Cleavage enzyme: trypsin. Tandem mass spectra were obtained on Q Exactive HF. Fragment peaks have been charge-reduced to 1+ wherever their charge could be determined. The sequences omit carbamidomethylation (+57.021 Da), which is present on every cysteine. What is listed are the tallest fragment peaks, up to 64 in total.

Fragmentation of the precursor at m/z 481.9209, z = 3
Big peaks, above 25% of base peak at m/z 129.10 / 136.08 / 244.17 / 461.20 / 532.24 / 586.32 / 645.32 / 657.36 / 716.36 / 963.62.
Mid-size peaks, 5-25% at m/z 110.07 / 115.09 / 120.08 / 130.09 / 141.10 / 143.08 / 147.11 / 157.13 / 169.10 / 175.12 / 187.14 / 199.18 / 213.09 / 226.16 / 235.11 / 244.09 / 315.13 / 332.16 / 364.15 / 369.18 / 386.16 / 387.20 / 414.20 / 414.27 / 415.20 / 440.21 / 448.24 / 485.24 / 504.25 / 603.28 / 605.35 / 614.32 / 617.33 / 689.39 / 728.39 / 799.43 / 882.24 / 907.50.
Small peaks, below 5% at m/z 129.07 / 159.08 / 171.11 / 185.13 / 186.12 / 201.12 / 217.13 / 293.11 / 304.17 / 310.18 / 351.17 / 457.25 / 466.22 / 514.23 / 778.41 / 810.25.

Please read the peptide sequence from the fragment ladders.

The precursor ion at m/z 481.9209 carries charge 3+, so its neutral mass is 1442.741 Da.

y ladder (C-terminus first), start = water + proton (19.018):
y1 147.11: +128.09 = K
y2 244.17: +97.06 = P
y4 414.27: +170.10 = a mass that would fit A + V, or G + L/I
y6 586.32: +172.05 = a mass that would fit D + G
y7 657.36: +71.04 = A
y8 728.39: +71.03 = A
y9 799.43: +71.04 = A
The last y ion falls 644.32 short of MH+, which corresponds to an unread stretch

b series | from N-terminus | start H+ (1.007):
b2 169.10: +168.09 = a mass that would fit A + P
b3 332.16: +163.06 = Y
b4 461.20: +129.04 = E
b5 532.24: +71.04 = A
b6 645.32: +113.08 = L/I
b7 716.36: +71.04 = A

Reading, N- to C-terminus: [gap 168.09]YEALAAA[gap 172.05][gap 170.10]PK (unresolved stretches are given as masses). I and L are not distinguished.

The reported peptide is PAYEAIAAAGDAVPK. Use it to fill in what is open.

PA weighs 168.090, for the gap of 168.09.
GD weighs 172.048, for the gap of 172.05.
AV weighs 170.106, for the gap of 170.10.
The whole peptide comes to 1442.741 Da, against 1442.741 measured.

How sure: very high, 99%
Explained peaks: [(115.09, "internal AA-CO"), (129.07, "internal AG"), (129.10, "y1-H2O"), (130.09, "y1-NH3"), (136.08, "Y immonium"), (141.10, "a2"), (143.08, "internal AA"), (147.11, "y1"), (157.13, "internal AI-CO"), (169.10, "b2"), (171.11, "internal AV"), (185.13, "internal AI"), (226.16, "y2-H2O"), (235.11, "internal AY"), (244.09, "internal AGD"), (244.17, "y2"), (293.11, "internal YE"), (304.17, "a3"), (315.13, "internal AAGD"), (332.16, "b3"), (364.15, "internal AYE"), (414.27, "y4"), (461.20, "b4"), (504.25, "a5"), (514.23, "b5-H2O"), (532.24, "b5"), (586.32, "y6"), (617.33, "a6"), (645.32, "b6"), (657.36, "y7"), (716.36, "b7"), (728.39, "y8"), (799.43, "y9")]